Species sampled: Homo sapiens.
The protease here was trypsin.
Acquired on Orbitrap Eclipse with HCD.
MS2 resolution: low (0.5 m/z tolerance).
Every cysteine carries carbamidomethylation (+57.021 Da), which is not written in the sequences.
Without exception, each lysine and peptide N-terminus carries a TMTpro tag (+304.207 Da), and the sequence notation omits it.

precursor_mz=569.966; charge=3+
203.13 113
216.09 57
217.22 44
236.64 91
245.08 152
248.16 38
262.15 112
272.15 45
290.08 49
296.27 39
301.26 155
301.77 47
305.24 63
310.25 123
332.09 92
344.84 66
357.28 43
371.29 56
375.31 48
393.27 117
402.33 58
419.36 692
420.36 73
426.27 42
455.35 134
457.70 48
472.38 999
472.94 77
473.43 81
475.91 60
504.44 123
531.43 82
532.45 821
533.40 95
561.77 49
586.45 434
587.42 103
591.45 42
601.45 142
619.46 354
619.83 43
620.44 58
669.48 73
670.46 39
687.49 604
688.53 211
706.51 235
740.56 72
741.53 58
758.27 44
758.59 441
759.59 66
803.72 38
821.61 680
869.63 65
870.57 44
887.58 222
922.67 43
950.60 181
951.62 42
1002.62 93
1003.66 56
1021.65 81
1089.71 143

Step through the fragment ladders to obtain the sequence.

The neutral mass of the precursor (m/z 569.966, 3+) is 1706.876 Da.

y series, C-terminal end first, starting from the mass of water plus a proton (19.018):
y2 262.15: +243.13 = a gap that may be D + Q, or E + N, or G + W, or R + S (this step gives no order)
y3 375.31: +113.16 = L/I
y4 472.38: +97.07 = P
y5 586.45: +114.07 = N
y6 687.49: +101.04 = T
y7 758.59: +71.10 = A
y8 887.58: +128.99 = E
y9 1002.62: +115.04 = D
y10 1089.71: +87.09 = S
Delta (MH+ - last y): 618.17 = a gap that may be Q + W, after taking off the terminal +304.21 (this step gives no order)

Here is the b series, read from the N-terminus and starting from a proton (1.007):
b1 419.36: +418.35 = N with the terminal +304.21
b2 532.45: +113.09 = L/I
b3 619.46: +87.01 = S
b4 706.51: +87.05 = S
b5 821.61: +115.10 = D
b6 950.60: +128.99 = E
b7 1021.65: +71.05 = A

These singly charged ions give only part of the sequence: NLSSDEATNPL[243.13 Da]. Read L as L or I.

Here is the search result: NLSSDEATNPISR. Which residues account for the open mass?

SR accounts for the 243.13 gap (calc. 243.133).
Its calculated mass is 1706.876 Da, and the precursor gives 1706.876.

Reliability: 99%
Assignments:
  262.15 y2
  310.25 b3++
  357.28 y3-H2O
  375.31 y3
  419.36 b1
  420.36 b1 iso1
  455.35 y4-NH3
  472.38 y4
  475.91 b6++
  504.44 a2
  532.45 b2
  533.40 b2 iso1
  586.45 y5
  587.42 y5 iso1
  591.45 a3
  601.45 b3-H2O
  619.46 b3
  669.48 y6-H2O
  687.49 y6
  706.51 b4
  740.56 y7-H2O
  758.59 y7
  759.59 y7 iso1
  821.61 b5
  887.58 y8
  950.60 b6
  951.62 b6 iso1
  1002.62 y9
  1021.65 b7
  1089.71 y10